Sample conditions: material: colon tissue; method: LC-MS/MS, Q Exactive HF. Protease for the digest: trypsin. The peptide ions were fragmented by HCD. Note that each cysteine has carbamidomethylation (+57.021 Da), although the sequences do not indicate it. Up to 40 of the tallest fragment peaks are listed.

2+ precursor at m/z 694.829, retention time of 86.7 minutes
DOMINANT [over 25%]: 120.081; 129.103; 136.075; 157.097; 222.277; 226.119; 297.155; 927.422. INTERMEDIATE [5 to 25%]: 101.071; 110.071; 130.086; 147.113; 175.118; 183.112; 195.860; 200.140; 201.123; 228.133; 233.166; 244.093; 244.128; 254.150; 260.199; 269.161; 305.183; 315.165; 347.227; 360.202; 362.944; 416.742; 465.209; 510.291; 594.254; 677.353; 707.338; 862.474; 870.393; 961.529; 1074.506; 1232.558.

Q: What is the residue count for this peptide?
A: 12 residues long.

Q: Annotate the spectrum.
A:
  120.081 imm(F)
  129.103 a1
  130.086 y1-17
  136.075 imm(Y)
  147.113 y1
  157.097 b1
  200.140 y2-18
  201.123 y2-17
  226.119 b2-18
  244.128 b2
  297.155 b3-18
  305.183 y3
  315.165 b3
  465.209 y4
  594.254 y5
  707.338 y6
  870.393 y7
  927.422 y8
  1232.558 y11

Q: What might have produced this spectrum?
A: [Carbamyl]-ISAFGYLECSAK (99%)